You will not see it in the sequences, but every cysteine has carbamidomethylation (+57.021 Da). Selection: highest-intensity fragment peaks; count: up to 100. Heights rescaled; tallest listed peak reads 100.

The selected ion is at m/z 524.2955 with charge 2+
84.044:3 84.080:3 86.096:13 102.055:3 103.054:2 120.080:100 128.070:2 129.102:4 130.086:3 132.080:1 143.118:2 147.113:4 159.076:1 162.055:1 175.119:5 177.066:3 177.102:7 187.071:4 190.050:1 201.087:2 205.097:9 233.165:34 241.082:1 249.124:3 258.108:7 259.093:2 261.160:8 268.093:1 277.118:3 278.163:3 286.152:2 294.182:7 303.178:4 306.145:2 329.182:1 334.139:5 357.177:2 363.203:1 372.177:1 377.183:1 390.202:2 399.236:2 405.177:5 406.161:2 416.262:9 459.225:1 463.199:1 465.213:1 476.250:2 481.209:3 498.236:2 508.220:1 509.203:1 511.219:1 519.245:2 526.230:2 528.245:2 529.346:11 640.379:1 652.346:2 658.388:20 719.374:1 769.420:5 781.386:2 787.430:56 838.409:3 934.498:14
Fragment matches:
mz,ion
120.080,Imm-F
787.430,y6
233.165,a2
658.388,y5
934.498,y7
86.096,Imm-L/I
529.346,y4
416.262,y3
261.160,b2
175.119,y1
769.420,y6-H2O
303.178,y2
277.118,int(FE)
102.055,Imm-E
84.044,Imm-E-H2O
249.124,int(FE-CO)
406.161,int(FEE)
286.152,y2-NH3
519.245,b4
399.236,y3-NH3
390.202,b3
259.093,int(EE)
640.379,y5-H2O
372.177,int(EEI)
241.082,int(EE-H2O)
Hits: {"LFEEILQR": "99%"}
Elemental formula: C48H78N12O14 | Monoisotopic mass: 1046.5760 Da | Precursor mass error: +0.4 ppm | Matched intensity: 74% | Backbone bonds with an ion: 7 of 7 | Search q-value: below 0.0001 | Protein match: Chloroplast lumen common family protein (KIW84_031785, A0A9D5B0S9) | Residues: 201-208 | Organism: Pisum sativum | Observed mass: 1046.576 Da

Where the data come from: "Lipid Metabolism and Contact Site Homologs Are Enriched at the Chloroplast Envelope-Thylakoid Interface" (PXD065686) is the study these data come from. Taxon: Lathyrus oleraceus. The study asks how lipids move from the chloroplast envelope to the thylakoid membrane, testing for direct membrane contacts. Pea chloroplast membranes were split into inner envelope and thylakoid fractions and then separated on continuous sucrose gradients. Serial gradient fractions were profiled by proteomics to find proteins enriched in an intermediate-density membrane population. Experimental condition: material: chloroplast membrane fraction; extract: sucrose gradient membrane fraction, in-gel tryptic digest. Protease for the digest: trypsin. The mass spectrometer was Orbitrap Eclipse.